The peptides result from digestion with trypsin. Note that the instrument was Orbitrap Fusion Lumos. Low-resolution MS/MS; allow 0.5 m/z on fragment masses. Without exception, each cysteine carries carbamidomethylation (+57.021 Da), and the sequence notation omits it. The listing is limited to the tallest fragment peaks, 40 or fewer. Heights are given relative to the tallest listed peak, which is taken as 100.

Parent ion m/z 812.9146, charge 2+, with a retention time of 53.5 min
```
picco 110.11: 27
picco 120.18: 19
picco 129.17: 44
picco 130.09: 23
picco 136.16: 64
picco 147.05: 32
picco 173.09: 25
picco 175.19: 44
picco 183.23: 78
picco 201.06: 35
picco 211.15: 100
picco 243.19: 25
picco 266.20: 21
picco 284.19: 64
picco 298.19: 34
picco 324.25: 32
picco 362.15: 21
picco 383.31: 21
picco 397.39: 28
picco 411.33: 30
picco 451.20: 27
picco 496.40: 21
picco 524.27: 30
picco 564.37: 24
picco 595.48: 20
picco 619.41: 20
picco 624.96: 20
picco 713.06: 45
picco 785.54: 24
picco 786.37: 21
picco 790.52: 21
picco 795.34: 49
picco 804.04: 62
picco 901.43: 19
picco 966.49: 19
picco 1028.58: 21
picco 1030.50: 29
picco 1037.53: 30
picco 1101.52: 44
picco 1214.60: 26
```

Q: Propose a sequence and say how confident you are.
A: AEPLIAEM[+15.9949]EEVIHK - 99%

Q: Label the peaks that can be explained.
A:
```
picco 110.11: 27 [H immonium]
picco 120.18: 19 [?]
picco 129.17: 44 [y1-18]
picco 130.09: 23 [?]
picco 136.16: 64 [?]
picco 147.05: 32 [y1]
picco 173.09: 25 [a2]
picco 175.19: 44 [?]
picco 183.23: 78 [?]
picco 201.06: 35 [b2]
picco 211.15: 100 [?]
picco 243.19: 25 [?]
picco 266.20: 21 [y2-18]
picco 284.19: 64 [y2]
picco 298.19: 34 [b3]
picco 324.25: 32 [?]
picco 362.15: 21 [?]
picco 383.31: 21 [a4]
picco 397.39: 28 [y3]
picco 411.33: 30 [b4]
picco 451.20: 27 [y7(2+)]
picco 496.40: 21 [y4]
picco 524.27: 30 [b5]
picco 564.37: 24 [?]
picco 595.48: 20 [b6]
picco 619.41: 20 [?]
picco 624.96: 20 [?]
picco 713.06: 45 [y12(2+)]
picco 785.54: 24 [?]
picco 786.37: 21 [?]
picco 790.52: 21 [?]
picco 795.34: 49 [?]
picco 804.04: 62 [precursor-18(2+)]
picco 901.43: 19 [y7]
picco 966.49: 19 [?]
picco 1028.58: 21 [?]
picco 1030.50: 29 [y8]
picco 1037.53: 30 [?]
picco 1101.52: 44 [y9]
picco 1214.60: 26 [y10]
```

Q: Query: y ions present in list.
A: y1, y2, y3, y4, y7, y8, y9, y10 and y12.